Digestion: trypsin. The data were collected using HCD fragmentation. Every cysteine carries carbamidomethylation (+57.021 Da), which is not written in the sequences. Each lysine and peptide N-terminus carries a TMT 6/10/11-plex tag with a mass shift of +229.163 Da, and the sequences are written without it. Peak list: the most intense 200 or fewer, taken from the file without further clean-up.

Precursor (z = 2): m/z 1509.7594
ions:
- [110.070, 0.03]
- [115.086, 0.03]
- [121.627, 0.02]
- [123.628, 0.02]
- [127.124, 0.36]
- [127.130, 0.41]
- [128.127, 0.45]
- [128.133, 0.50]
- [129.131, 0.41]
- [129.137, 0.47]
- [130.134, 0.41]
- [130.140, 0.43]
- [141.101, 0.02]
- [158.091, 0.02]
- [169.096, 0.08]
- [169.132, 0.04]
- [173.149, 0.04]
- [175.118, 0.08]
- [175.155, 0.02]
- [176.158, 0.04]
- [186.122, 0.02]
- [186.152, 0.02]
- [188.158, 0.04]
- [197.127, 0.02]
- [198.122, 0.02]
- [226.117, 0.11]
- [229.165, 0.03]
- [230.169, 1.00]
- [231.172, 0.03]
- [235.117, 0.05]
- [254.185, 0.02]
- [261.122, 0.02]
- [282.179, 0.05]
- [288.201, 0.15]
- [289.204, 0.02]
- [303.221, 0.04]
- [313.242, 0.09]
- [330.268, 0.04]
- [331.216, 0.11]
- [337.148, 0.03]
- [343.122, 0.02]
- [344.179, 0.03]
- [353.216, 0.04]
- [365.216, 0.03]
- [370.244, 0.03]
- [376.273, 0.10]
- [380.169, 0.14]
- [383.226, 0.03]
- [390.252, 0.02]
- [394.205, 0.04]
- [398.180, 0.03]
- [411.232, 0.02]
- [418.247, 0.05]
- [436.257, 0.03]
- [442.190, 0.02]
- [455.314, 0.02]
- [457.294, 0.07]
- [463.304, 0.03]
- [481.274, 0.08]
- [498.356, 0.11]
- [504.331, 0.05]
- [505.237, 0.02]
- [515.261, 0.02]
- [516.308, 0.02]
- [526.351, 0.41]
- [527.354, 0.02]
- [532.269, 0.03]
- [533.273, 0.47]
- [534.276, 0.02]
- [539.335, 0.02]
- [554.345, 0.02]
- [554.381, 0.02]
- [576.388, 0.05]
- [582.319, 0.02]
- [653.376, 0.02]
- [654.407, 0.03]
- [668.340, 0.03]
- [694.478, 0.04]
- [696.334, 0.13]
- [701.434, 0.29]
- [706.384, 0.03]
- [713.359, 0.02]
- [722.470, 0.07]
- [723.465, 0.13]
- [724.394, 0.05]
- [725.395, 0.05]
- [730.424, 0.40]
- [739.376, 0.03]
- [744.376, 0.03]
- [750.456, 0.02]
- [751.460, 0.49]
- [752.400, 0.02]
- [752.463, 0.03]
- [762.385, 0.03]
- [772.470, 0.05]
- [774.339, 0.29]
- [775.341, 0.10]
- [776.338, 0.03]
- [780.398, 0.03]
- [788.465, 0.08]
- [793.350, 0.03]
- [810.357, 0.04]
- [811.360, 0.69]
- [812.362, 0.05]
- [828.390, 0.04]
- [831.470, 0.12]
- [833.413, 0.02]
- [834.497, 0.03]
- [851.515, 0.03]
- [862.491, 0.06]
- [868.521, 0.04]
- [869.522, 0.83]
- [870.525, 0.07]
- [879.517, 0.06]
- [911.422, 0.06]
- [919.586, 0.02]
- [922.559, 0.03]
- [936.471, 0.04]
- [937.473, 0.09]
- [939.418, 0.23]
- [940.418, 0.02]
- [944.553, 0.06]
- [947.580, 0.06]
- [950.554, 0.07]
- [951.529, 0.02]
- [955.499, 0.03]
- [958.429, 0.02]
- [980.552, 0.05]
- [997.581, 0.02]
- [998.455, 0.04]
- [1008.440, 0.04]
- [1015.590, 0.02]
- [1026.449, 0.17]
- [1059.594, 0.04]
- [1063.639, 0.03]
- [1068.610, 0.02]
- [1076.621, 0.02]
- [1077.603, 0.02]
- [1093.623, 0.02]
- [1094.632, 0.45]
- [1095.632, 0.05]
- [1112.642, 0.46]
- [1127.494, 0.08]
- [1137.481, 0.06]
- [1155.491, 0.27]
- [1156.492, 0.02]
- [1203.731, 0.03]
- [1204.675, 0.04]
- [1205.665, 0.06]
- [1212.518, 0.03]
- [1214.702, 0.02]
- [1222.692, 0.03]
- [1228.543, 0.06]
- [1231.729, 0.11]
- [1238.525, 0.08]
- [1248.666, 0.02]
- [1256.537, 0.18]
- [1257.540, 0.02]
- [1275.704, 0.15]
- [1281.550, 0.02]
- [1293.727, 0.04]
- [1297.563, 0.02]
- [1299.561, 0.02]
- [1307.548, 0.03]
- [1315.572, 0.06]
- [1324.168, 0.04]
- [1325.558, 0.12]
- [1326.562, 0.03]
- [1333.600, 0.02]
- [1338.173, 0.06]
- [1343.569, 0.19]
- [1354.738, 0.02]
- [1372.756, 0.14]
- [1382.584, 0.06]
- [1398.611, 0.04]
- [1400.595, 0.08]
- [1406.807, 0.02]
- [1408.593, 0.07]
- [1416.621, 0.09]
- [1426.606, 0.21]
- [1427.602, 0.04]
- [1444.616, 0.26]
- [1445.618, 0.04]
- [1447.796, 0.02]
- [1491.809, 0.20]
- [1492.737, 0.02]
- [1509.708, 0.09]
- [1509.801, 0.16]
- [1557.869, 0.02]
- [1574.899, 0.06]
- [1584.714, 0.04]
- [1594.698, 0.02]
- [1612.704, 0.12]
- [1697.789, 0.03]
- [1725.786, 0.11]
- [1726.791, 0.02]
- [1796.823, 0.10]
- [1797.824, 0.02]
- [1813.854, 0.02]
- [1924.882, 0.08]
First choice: TSDYDQSETSTPALAQPQPAKPVE
Reliability: 0.99
Mods: only the fixed ones
Theoretical neutral mass: 3017.5235 Da
Error: -6.4 ppm
Share of listed intensity explained: 71%
Termini: one end was not made by the enzyme
Residues whose order the peaks leave open: P12-A13, P22-E24
Fragment assignments:
127.12 reporter ion
127.13 reporter ion
128.13 reporter ion
128.13 reporter ion
129.13 reporter ion
129.14 reporter ion
130.13 reporter ion
130.14 reporter ion
141.10 int PA-CO
169.10 int PA
169.13 int PV-CO
197.13 int PV
198.12 int QP-CO
226.12 int QP
230.17 whole tag
231.17 whole tag isotope
282.18 int PAL
303.22 a1
331.22 b1
344.18 y3
353.22 int PALA
383.23 int TPAL
390.25 a2
394.21 int PQPA
418.25 b2
455.31 int KP
481.27 int PALAQ
515.26 b3-H2O
526.35 int PAK
527.35 int PAK isotope
533.27 b3
534.28 b3 isotope
554.38 int KPV
654.41 int QPAK
668.34 a4
696.33 b4
701.43 y4
722.47 int PAKPV
730.42 y12-H2O^2
751.46 int PQPAK
752.46 int PQPAK isotope
772.47 y5
793.35 b5-H2O
811.36 b5
812.36 b5 isotope
851.52 y6-H2O
869.52 y6
870.53 y6 isotope
911.42 a6
939.42 b6
940.42 b6 isotope
980.55 y7-NH3
997.58 y7
998.46 a7
1008.44 b7-H2O
1026.45 b7
1076.62 y8-H2O
1077.60 y8-NH3
1094.63 y8
1095.63 y8 isotope
1127.49 a8
1137.48 b8-H2O
1155.49 b8
1156.49 b8 isotope
1204.68 y9-H2O
1205.67 y9-NH3
1222.69 y9
1228.54 a9
1238.53 b9-H2O
1256.54 b9
1257.54 b9 isotope
1275.70 y10-H2O
1293.73 y10
1315.57 a10
1325.56 b10-H2O
1326.56 b10-H2O isotope
1338.17 b21^2
1343.57 b10
1406.81 y11
1416.62 a11
1426.61 b11-H2O
1427.60 b11-H2O isotope
1444.62 b11
1445.62 b11 isotope
1557.87 y13-NH3
1574.90 y13
1584.71 a13
1594.70 b13-H2O
1612.70 b13
1697.79 a14
1725.79 b14
1726.79 b14 isotope
1796.82 b15
1797.82 b15 isotope
1924.88 b16